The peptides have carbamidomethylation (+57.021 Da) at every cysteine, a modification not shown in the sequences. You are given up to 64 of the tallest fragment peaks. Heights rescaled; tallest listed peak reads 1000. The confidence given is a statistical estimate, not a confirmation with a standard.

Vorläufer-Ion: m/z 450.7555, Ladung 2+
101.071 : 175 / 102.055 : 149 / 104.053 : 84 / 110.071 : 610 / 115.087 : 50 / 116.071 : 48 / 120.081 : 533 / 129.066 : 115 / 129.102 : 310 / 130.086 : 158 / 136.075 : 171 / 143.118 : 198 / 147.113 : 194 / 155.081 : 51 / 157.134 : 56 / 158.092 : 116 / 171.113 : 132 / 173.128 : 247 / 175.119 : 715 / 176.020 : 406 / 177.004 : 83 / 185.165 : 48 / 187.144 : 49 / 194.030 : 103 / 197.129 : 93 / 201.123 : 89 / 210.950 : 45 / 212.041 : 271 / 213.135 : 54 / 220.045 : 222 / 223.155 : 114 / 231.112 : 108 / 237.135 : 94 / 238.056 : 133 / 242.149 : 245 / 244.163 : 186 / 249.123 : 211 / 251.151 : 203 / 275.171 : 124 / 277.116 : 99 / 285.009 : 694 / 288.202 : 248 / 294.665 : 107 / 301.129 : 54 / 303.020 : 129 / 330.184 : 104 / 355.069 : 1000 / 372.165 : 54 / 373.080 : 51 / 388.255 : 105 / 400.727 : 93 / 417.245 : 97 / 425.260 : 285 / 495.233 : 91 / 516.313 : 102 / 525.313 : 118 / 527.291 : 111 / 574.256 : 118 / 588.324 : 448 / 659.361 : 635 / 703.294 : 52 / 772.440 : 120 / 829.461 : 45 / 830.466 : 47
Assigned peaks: y1 (175.119) | y2 (288.202) | y3 (425.260) | y4 (588.324) | y4 2+ (294.665) | y5 (659.361) | y5 2+ (330.184) | y6 (772.440) | y7 (829.461) | b2 (129.066) | b3 (242.149) | y1-NH3 (158.092) | a2 (101.071) | int. AYH (372.165) | Imm-H (110.071) | Imm-Y (136.075) | y7 M+1 (830.466)
Proposed sequence: AGLAYHLR
Reliability: 0.99
Mods: none
Calculated mass: 899.4977 Da
Error: -1.4 ppm
Intensity explained: 35%
Bonds covered: 7 of 7
Protein match: Zinc finger protein 512 (ZNF512, Q96ME7)
Organism: Homo sapiens

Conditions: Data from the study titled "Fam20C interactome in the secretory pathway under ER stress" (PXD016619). The sample under study is from Homo sapiens. Experimental condition: strain: HepG2; material: cells; genotype: FLAG-tagged Fam20C overexpression; extract: anti-FLAG immunoprecipitation, in-gel digest. The protein sample was treated with trypsin for digestion. Instrument: Q Exactive; fragmentation: HCD.